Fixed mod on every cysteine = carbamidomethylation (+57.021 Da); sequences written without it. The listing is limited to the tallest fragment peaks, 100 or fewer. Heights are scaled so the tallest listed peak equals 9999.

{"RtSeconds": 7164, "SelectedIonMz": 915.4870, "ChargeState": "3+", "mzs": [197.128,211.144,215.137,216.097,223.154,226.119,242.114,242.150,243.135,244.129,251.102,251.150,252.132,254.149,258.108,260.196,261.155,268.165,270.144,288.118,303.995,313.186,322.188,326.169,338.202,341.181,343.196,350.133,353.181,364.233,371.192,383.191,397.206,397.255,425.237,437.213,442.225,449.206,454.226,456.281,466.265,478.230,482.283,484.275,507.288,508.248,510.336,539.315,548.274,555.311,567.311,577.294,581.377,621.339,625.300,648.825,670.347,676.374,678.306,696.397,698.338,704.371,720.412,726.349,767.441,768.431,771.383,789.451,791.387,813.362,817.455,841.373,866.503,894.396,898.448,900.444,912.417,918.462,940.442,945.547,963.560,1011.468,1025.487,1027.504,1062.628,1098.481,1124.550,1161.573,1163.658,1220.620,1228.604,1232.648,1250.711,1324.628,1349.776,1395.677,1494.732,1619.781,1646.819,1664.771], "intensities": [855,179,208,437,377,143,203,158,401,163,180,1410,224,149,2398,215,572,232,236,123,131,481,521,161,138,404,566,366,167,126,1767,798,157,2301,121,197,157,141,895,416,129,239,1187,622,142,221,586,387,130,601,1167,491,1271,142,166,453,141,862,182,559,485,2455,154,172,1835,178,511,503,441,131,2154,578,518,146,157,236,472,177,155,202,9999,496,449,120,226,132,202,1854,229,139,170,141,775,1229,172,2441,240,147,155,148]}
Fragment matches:
ion	m/z
y2	260.196
y3	397.255
y4	510.336
y5	581.377
y6	696.397
y7	767.441
y8	866.503
y9	963.560
y9 2+	482.283
y10	1062.628
y11	1163.658
y12	1250.711
y13	1349.776
b3	258.108
b4	371.192
b5	484.275
b6	555.311
b7	670.347
b8	771.383
b9	918.462
b11	1161.573
b12	1324.628
b13	1395.677
b13 2+	698.338
b14	1494.732
b15 2+	791.387
y8-NH3 2+	425.237
y9-H2O	945.547
b4-H2O	353.181
b5-H2O	466.265
b9-H2O	900.444
a4	343.196
a5	456.281
internal VP	197.128
internal EI-CO	215.137
internal LH-CO	223.154
internal EI	243.135
internal KD	244.129
internal LH	251.150
internal PVA	268.165
internal ADT	288.118
internal ALH	322.188
internal DYA	350.133
internal LHL	364.233
internal PVAD	383.191
internal DALH	437.213
internal PVADA	454.226
internal KDYA	478.230
internal PVADAL	567.311
Proposed sequence: GAEILADTFKDYAVSTVPVADALHLK
Confidence: near certain
Other contenders: none
Modified residues: none | Molecular formula: C125H198N30O39 | Backbone bonds with an ion: 21 of 25 | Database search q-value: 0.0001 | Protein's organism: Felis catus | Precursor neutral mass: 2743.439 Da

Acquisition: This sample is of Felis catus origin. Sample conditions: material: brain tissue; health: healthy. Protein digestion was performed with trypsin. Acquired on Q Exactive HF with HCD.